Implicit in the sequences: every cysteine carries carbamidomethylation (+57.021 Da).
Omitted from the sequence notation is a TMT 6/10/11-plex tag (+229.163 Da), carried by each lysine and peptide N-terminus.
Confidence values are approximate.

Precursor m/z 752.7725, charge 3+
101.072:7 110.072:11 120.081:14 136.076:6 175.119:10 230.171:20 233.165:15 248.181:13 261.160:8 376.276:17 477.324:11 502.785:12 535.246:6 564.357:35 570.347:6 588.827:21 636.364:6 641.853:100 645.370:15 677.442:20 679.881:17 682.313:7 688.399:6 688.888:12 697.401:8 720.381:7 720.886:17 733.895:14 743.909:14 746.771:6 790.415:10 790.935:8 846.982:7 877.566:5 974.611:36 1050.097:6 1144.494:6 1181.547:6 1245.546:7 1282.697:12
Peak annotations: 376.28 [y1 +K] | 477.32 [y2 +T] | 564.36 [y3 +S] | 677.44 [y4 +L] | 877.57 [y6 +SL] | 974.61 [y7 +P] | 1282.70 [b11] | 641.85 [b11 2+] | 733.90 [b13 2+ +PS] | 846.98 [b15 2+ +LL] | 746.77 [precursor-H2O 3+] | 230.17 [tag ion]
Best hit: GGPRPVSSSIDPSLLSTK, probability 99%
Monoisotopic mass: 2255.2891 Da
Precursor error: +2.9 ppm
Explained intensity: 50%
Backbone bonds with an ion: 7 of 17
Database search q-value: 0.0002
Stretches of unproven order: G1-D11

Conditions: The origin of the sample is Rattus norvegicus. Sample conditions: material: adenohypophysis; multiplexed conditions: negative control and GnRH (gonadorelin) treated. The protease here was trypsin. Run on Q Exactive HF, fragmented with HCD.